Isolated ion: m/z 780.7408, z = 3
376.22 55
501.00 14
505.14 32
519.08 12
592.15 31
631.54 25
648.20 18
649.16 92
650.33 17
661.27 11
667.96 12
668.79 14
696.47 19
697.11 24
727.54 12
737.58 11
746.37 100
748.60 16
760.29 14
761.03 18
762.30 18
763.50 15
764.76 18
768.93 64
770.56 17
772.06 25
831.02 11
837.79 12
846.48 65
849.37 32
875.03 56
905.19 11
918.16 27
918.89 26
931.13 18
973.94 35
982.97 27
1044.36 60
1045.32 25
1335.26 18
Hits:
1) (+229.16)-AAEDSN(+0.98)LISGFGVAEGSEK(+229.16) (90%)
Chemical formula: C95[13C]8H164N22[15N]2O37 | Intensity explained: 63% | Bonds covered: 9 of 18 | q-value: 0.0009 | Organism: Mus musculus | Stretches of unproven order: A1-E3, D4-N6, S9-F11, G12-V13, A14-E15
Fragment ions: y1+ at 376.22; b3+ at 501.00; y2+ at 505.14; y3+ at 592.15; y4+ at 649.16; y4+ isotope at 650.33; b11++ at 668.79; b13++ at 746.37; y5-H2O+ at 760.29; y13++ at 762.30; b15++ at 846.48; y6+ at 849.37; b16++ at 875.03; b17++ at 918.16; b18-H2O++ at 973.94; b18++ at 982.97; b8+ at 1044.36; b8+ isotope at 1045.32

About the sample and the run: The study covers Homo sapiens and Mus musculus. Enzyme used for proteolysis: trypsin. Frag. method: CID. Fragments were measured at unit resolution, so match them within 0.5 m/z.